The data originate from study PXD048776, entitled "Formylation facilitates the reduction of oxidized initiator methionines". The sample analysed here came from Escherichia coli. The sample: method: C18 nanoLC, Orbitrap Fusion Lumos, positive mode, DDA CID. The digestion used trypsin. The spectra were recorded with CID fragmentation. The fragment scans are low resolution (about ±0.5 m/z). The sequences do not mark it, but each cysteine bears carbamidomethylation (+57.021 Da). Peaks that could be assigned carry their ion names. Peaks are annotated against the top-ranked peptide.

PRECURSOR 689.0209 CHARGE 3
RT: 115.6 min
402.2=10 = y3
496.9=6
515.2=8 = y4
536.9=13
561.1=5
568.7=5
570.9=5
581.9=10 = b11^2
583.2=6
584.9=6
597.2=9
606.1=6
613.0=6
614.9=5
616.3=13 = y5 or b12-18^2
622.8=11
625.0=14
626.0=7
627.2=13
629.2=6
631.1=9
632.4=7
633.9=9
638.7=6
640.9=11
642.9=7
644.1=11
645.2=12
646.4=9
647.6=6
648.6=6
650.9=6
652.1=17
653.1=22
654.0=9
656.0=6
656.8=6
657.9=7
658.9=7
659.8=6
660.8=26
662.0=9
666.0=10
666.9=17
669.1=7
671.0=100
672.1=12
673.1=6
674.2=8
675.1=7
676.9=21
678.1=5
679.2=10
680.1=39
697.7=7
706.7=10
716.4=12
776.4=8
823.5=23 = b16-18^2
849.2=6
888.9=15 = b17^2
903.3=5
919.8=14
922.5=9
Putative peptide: DM(+31.99)ATGEIEVLASSLTIINR - 30%; alternatively something else - 70%
Neutral mass: 2064.041 Da